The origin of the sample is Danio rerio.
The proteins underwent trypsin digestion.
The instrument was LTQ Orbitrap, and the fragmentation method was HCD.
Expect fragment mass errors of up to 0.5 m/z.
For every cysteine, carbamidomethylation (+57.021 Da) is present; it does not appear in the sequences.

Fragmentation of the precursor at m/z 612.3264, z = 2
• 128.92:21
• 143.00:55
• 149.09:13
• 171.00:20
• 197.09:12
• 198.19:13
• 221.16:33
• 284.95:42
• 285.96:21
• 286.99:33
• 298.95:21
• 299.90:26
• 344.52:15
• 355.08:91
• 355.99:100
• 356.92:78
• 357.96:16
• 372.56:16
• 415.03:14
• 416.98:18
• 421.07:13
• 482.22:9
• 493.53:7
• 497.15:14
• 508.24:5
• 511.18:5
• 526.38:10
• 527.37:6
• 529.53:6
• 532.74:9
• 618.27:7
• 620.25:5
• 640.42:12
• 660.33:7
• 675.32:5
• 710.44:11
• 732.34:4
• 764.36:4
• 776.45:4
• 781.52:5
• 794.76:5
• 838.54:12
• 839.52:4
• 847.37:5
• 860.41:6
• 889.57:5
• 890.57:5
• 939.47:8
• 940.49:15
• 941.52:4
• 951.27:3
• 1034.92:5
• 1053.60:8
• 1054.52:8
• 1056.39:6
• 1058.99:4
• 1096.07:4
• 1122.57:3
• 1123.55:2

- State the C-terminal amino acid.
  K, lysine.

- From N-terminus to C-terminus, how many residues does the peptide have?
  The peptide is 12 residues long.

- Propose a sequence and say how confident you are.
  GLNTGAALTFMK, 99%

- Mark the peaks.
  {"128.92": "y1-H2O", "143.00": "a2", "171.00": "b2", "284.95": "b3", "355.99": "y6++", "415.03": "a5", "497.15": "b6-NH3", "508.24": "y4-H2O", "526.38": "y4", "710.44": "y6", "764.36": "y7-NH3", "838.54": "y8", "839.52": "y8 13C", "939.47": "y9", "1053.60": "y10"}